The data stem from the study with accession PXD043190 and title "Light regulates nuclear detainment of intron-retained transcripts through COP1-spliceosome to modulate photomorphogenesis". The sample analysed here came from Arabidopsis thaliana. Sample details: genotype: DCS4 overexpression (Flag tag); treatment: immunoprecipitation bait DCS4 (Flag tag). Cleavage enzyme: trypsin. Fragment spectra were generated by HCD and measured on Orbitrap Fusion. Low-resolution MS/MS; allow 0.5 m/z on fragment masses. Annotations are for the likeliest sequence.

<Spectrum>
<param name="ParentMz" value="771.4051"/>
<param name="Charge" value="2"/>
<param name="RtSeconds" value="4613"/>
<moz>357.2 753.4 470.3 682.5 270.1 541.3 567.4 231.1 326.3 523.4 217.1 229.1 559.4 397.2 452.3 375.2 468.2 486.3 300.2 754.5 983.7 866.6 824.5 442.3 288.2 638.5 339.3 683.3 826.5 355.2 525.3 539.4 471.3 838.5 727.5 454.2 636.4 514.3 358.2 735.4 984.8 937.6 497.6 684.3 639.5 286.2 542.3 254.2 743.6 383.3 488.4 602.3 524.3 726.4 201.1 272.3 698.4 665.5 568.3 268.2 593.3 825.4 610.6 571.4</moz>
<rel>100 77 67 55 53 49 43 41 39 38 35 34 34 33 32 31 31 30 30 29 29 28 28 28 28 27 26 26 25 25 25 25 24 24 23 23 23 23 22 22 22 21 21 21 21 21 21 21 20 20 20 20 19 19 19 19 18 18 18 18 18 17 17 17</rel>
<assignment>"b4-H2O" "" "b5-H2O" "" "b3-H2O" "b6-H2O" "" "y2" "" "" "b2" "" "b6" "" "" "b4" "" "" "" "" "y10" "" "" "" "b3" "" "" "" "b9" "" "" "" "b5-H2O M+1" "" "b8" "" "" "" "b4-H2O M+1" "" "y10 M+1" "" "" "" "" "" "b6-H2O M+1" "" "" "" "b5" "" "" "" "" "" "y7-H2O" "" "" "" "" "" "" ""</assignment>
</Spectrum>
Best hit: DTASIAPAVEGIDALV
Confidence in the match: high, 99%
Mods: none; Calculated mass: 1540.7985 Da; Mass error: -1.8 ppm; Neutral mass: 1540.796 Da; Peptide ends: one end was not made by the enzyme; Order not shown by the fragments: D1-T2, P7-A8, E10-A14, L15-V16